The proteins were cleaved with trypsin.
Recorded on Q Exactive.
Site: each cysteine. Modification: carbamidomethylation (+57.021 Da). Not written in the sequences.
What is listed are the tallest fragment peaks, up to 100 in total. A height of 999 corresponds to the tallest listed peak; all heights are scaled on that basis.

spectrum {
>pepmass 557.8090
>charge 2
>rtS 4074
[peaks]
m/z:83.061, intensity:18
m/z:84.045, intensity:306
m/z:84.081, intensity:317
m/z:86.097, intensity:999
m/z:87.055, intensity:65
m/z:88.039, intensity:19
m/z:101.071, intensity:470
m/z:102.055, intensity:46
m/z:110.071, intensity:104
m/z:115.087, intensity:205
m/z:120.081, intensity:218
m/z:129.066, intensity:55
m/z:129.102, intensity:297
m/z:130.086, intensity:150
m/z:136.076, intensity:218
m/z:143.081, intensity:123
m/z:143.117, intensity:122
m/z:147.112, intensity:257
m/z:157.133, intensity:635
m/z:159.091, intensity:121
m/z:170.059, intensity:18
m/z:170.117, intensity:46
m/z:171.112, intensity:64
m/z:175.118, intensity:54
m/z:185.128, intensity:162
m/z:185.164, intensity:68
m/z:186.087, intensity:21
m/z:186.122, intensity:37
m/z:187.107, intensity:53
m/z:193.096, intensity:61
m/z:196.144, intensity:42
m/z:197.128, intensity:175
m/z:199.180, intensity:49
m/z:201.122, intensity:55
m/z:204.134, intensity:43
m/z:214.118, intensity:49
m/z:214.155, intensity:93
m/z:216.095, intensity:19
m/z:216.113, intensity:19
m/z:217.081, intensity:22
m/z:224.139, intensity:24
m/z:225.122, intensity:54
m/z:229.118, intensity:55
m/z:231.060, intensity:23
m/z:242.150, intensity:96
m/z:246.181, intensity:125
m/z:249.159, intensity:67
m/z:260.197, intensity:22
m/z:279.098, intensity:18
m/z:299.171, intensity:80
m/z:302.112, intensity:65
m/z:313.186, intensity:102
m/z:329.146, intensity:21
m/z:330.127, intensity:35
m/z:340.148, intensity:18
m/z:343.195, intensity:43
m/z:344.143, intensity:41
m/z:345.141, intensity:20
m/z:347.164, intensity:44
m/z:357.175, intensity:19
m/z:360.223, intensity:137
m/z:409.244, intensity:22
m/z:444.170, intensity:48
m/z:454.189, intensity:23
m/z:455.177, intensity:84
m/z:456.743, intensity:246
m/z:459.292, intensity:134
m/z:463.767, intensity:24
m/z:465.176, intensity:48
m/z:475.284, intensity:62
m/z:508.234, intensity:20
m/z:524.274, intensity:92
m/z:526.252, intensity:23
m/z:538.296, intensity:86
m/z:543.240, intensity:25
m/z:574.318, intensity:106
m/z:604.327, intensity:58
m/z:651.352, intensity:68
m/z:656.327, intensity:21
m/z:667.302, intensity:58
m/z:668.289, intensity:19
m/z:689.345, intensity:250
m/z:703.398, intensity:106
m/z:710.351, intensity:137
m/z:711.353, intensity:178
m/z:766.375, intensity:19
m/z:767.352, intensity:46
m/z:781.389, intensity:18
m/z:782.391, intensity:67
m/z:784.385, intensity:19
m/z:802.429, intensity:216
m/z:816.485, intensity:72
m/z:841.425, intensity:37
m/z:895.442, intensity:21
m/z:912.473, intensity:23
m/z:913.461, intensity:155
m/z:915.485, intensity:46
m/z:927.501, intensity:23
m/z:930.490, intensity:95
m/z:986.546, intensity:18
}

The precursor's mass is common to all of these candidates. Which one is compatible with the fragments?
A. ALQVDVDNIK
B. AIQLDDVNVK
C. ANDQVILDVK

B, peptide AIQLDDVNVK.

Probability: 0.99
Ion assignments: 84.045: Q-NH3 immonium, 84.081: K-NH3 immonium, 86.097: L/I immonium, 87.055: N immonium, 88.039: D immonium, 101.071: Q immonium, 129.102: y(1)-H2O, 130.086: y(1)-NH3, 147.112: y(1), 157.133: a(2), 185.128: b(2), 186.122: int VN-CO, 201.122: int LD-CO, 214.118: int VN, 214.155: int IQ-CO, 229.118: int LD, 231.060: int DD, 242.150: int IQ, 246.181: y(2), 313.186: b(3), 329.146: int DVN, 330.127: int DDV, 343.195: y(3)-NH3, 344.143: int LDD, 357.175: int QLD, 360.223: y(3), 409.244: b(4)-NH3, 444.170: int DDVN, 456.743: y(8)-H2O++, 459.292: y(4), 524.274: b(5)-NH3, 574.318: y(5), 656.327: b(6), 689.345: y(6), 802.429: y(7), 912.473: y(8)-H2O, 913.461: y(8)-NH3, 930.490: y(8)